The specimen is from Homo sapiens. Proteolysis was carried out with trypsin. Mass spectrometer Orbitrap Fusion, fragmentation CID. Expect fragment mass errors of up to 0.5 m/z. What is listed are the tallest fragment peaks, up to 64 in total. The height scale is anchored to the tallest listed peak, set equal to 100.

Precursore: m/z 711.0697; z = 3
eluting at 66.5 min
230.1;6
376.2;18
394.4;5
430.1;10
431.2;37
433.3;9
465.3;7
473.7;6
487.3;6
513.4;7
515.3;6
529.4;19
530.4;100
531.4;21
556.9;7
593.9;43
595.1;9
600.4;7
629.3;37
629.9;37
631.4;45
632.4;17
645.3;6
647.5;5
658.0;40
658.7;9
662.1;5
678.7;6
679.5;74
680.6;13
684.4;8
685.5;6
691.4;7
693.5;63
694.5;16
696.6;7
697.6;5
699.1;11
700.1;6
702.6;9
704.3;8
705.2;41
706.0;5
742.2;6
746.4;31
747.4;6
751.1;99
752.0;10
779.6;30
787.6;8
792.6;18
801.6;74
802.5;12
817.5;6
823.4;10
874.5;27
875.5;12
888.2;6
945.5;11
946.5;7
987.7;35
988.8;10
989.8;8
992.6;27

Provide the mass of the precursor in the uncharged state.
2130.187 Da, the result of (m/z minus 1.00728) times 3.

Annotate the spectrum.
y1 +K(tmt) at 376.2, y2 +G at 433.3, y3 +P at 530.4, y4 +T at 631.4, y5 +D at 746.4, y6 +A at 817.5, y7 +G at 874.5, y8 +A at 945.5, b3 +(tmt)-K(tmt)EA at 787.6, b3++ at 394.4, b4++ +A at 430.1, b5++ +A at 465.3, b7++ +QE at 593.9, b8++ +A at 629.3, b9++ +G at 658.0, b10++ +A at 693.5, b11++ +D at 751.1, b12++ +T at 801.6, y3-NH3 at 513.4, b10-H2O++ at 684.4, b12-H2O++ at 792.6, b6++ or y9-NH3++ at 529.4, precursor-H2O+++ at 705.2, y3 M+1 at 531.4, y4 M+1 at 632.4, y5 M+1 at 747.4, y7 M+1 at 875.5, y8 M+1 at 946.5

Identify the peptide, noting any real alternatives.
- (tmt)-K(tmt)EAAAQEAGADTPGK(tmt), firm, 99%